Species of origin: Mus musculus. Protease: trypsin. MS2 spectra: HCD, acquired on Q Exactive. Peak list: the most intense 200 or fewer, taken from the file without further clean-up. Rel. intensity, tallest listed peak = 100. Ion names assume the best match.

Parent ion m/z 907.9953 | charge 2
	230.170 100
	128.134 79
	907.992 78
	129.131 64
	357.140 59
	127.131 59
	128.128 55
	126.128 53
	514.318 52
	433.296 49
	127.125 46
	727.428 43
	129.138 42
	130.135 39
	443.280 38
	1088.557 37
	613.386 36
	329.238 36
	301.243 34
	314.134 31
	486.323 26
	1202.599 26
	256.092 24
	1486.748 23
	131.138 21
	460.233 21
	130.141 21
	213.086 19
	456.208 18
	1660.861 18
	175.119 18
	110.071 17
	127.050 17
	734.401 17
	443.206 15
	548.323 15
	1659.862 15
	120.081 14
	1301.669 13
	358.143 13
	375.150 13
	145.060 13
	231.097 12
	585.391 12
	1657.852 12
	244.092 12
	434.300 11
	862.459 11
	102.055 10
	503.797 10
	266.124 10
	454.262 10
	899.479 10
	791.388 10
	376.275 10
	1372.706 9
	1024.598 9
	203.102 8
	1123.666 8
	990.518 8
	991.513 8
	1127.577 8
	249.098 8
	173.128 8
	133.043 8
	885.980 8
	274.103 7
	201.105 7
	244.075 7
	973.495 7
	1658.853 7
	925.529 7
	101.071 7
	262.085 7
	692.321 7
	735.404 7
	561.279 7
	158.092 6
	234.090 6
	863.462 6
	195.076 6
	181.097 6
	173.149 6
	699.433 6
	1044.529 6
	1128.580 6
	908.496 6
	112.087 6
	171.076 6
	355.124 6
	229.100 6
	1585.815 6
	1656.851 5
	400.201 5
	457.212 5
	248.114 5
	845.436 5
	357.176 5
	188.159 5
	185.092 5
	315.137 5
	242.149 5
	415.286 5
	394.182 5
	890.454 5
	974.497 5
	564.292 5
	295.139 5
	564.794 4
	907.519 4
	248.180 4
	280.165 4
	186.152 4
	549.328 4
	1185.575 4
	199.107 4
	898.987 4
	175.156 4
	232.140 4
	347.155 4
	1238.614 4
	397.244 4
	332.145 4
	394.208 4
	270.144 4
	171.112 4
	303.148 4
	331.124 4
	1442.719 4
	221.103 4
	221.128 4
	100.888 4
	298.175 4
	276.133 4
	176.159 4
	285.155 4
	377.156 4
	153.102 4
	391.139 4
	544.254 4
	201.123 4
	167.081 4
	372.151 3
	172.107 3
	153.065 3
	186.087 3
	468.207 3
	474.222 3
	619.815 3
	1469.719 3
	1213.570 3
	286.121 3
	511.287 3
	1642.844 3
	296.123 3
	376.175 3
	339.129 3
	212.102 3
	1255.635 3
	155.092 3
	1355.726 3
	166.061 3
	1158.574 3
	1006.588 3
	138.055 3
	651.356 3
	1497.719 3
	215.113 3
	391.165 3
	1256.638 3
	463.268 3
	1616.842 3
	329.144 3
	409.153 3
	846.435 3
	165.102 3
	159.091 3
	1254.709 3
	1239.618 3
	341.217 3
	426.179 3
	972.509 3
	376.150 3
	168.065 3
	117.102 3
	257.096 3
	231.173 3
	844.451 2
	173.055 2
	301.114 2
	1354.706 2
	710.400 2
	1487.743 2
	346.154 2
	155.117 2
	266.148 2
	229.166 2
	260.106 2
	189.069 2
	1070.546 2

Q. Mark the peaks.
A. tag ion at 230.17, reporter at 128.13, precursor^2 at 907.99, reporter at 129.13, reporter at 127.13, reporter at 128.13, reporter at 126.13, b3 at 514.32, reporter at 127.13, b5 at 727.43, reporter at 129.14, reporter at 130.14, b2 at 443.28, y10 at 1088.56, b4 at 613.39, b1 at 329.24, a1 at 301.24, a3 at 486.32, y11 at 1202.60, y14 at 1486.75, reporter at 131.14, y4 at 460.23, reporter at 130.14, y1 at 175.12, y4-17 at 443.21, y12 at 1301.67, a4 at 585.39, precursor-17^2 at 899.48, y7 at 791.39, y13 at 1372.71, b8 at 1024.60, b9 at 1123.67, y9-18 at 973.50, b7 at 925.53, y6 at 692.32, y5 at 561.28, y1-17 at 158.09, a5 at 699.43, precursor^2 M+1 at 908.50, immonium R-17 at 112.09, a2 at 415.29, y8 at 890.45, y9-18 M+1 at 974.50, PTV-18 internal at 280.17, y11-17 at 1185.58, precursor-18^2 at 898.99, y2 at 232.14, PTVV internal at 397.24, PTV internal at 298.18, NAV internal at 285.16, y5-17 at 544.25, y14-17 at 1469.72, PMG internal at 286.12, b8-18 at 1006.59, y2-17 at 215.11, b10 at 1254.71, tag ion M+1 at 231.17, y13-18 at 1354.71, b5-17 at 710.40, y14 M+1 at 1487.74, y3-17 at 346.15, y10-18 at 1070.55

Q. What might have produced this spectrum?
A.
#1 [TMT6plex]-VNAVNPTVVMTPMGR (confidence 0.99)

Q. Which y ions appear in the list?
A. y1, y2, y4, y5, y6, y7, y8, y10, y11, y12, y13 and y14.

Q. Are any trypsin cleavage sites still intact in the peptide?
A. Missed sites: 0.

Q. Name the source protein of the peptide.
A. L-xylulose reductase (Dcxr, Q91X52), residues 174 to 188.

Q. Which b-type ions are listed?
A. b1, b2, b3, b4, b5, b7, b8, b9 and b10.